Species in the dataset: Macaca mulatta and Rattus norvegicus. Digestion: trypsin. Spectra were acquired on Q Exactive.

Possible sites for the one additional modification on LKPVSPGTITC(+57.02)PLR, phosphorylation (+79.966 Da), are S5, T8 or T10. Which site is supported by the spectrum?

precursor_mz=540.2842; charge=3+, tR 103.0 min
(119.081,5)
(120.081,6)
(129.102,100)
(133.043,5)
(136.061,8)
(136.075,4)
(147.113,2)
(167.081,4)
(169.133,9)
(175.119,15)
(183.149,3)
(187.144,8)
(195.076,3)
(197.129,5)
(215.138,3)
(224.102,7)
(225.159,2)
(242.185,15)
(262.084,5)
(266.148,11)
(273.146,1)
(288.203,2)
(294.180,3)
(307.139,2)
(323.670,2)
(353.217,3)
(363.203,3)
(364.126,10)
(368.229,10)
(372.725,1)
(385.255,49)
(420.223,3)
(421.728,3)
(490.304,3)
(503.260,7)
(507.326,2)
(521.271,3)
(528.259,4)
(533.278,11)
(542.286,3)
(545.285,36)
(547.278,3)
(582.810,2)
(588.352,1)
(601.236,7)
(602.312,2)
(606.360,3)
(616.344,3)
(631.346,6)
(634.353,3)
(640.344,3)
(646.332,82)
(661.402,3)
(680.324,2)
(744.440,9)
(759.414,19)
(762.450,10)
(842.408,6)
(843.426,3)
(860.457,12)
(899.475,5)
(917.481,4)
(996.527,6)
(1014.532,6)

The site of modification is S5; the peptide is LKPVS(+79.97)PGTITC(+57.02)PLR. The ions y7 at 860.457, y8 at 917.481 and y9 at 1014.532 fit S5 and not T8. A modification at S5 accounts for y5 at 646.332, y6 at 759.414 and y7 at 860.457, whereas one at T10 does not.

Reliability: confident
Peak identities: 133.04 -> imm(C(cam)), 169.13 -> internal PV-CO, 175.12 -> y1, 187.14 -> internal TI-CO, 197.13 -> internal PV, 215.14 -> internal TI, 225.16 -> b2-NH3, 242.19 -> b2, 262.08 -> internal TC(+57.02), 273.15 -> y4++, 288.20 -> y2, 323.67 -> y5++, 364.13 -> internal PVS(+79.97), 368.23 -> y3-NH3, 385.26 -> y3, 421.73 -> y7-H2O++, 507.33 -> b5-H3PO4, 528.26 -> y4-NH3, 542.29 -> y10-H3PO4++, 545.29 -> y4, 640.34 -> y12-H3PO4++, 646.33 -> y5, 661.40 -> b7-H3PO4, 680.32 -> y12-H2O++, 759.41 -> y6, 762.45 -> b8-H3PO4, 842.41 -> b8-H2O, 860.46 -> y7, 899.48 -> y8-H2O, 917.48 -> y8, 996.53 -> y9-H2O, 1014.53 -> y9